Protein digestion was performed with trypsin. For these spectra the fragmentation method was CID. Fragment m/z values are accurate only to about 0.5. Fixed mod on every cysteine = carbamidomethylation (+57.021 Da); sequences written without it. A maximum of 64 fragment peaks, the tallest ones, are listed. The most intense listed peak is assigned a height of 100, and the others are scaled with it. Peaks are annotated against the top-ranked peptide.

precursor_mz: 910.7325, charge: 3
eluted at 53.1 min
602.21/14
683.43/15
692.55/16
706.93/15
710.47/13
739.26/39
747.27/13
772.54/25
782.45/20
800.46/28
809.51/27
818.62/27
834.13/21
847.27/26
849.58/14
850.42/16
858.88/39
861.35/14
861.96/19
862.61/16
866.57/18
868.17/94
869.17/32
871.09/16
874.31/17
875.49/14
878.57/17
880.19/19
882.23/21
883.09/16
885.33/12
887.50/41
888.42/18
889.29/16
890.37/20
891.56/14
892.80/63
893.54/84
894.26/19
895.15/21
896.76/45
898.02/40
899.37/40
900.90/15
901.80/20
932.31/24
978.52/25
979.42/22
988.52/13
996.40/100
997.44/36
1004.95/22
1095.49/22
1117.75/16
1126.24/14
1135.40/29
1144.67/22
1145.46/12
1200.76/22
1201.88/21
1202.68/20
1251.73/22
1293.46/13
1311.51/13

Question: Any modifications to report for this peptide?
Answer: The answer is no.

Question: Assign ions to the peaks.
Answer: 739.26 y6, 996.40 y8 +QE, 1095.49 y9 +V, 1311.51 y11 +SE, 706.93 y12^2 +T, 1144.67 y20^2, 1251.73 y22^2 +VD, 874.31 b8, 710.47 b13^2, 818.62 b15^2 +SE, 858.88 b16-H2O^2, 868.17 y7 or b16^2, 997.44 y8+i

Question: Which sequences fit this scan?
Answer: {"EVVDSSEQDKNSTSEVQENYEDAK": 0.99}

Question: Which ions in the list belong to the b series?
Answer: b8, b13 and b15.

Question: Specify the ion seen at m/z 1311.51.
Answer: mz=1311.51; ion=y11; description=the last 11 residues (SEVQENYEDAK), charge 1+

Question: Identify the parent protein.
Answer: palmitoyl-protein hydrolase (A0A8W8I4F8), residues 382 to 405; the same sequence is also encoded elsewhere (other genes: 1).

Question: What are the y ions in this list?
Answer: y6, y8, y9, y11, y12, y20 and y22.